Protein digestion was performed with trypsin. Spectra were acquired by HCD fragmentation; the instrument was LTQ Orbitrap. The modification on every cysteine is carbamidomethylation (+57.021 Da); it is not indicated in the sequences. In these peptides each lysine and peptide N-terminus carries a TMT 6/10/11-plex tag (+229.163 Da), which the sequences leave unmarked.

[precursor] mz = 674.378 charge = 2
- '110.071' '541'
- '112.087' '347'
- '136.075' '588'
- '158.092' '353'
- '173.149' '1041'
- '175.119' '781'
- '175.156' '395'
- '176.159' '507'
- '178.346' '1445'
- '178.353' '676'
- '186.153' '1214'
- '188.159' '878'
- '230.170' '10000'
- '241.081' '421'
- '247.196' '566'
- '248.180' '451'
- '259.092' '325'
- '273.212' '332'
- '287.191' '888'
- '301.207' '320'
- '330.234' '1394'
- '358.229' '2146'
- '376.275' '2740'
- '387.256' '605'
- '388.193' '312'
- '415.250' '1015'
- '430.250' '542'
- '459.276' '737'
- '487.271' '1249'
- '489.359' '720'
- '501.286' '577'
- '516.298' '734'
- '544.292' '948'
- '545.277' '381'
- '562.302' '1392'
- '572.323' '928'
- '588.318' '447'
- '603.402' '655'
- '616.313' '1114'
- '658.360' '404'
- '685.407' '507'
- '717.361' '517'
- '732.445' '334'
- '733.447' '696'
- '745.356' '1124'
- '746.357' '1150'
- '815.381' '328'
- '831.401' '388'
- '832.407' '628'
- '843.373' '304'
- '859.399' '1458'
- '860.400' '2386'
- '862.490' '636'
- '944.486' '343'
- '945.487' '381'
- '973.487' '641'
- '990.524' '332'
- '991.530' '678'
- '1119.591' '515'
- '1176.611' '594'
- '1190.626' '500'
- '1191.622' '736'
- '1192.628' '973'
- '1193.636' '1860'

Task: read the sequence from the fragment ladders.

Converting the precursor at m/z 674.378 (2+) to neutral mass gives 1346.741 Da.

For the y series, read from the C-terminus and start from water plus a proton (19.018):
y1 376.275: +357.257 = K(+229.16)
y2 489.359: +113.084 = L/I
y3 603.402: +114.043 = N
y4 732.445: +129.043 = E
y6 990.524: +258.079 = a gap consistent with E + E
From the end of the y ladder to the whole peptide (MH+): 357.22 = Q with the terminal +229.16

The b series goes from the N-terminus, and its starting value is a proton (1.007):
b1 358.229: +357.222 = Q with the terminal +229.16
b2 487.271: +129.042 = E
b3 616.313: +129.042 = E
b4 745.356: +129.043 = E
b5 859.399: +114.043 = N
How far from the last b ion to MH+ minus water? 470.34 = a gap (could be K(+229.16) + L/I, in either order)

Match = QEEENIK, mass (calc.) = 1346.745 Da. The masses do not tell L from I, so that choice is not read from the ladders.

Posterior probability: 0.99
Ion assignments: 376.275 [y1]; 489.359 [y2]; 603.402 [y3]; 732.445 [y4]; 990.524 [y6]; 358.229 [b1]; 487.271 [b2]; 616.313 [b3]; 745.356 [b4]; 859.399 [b5]; 330.234 [a1]; 459.276 [a2]; 588.318 [a3]; 717.361 [a4]; 831.401 [a5]; 230.170 [cleaved tag]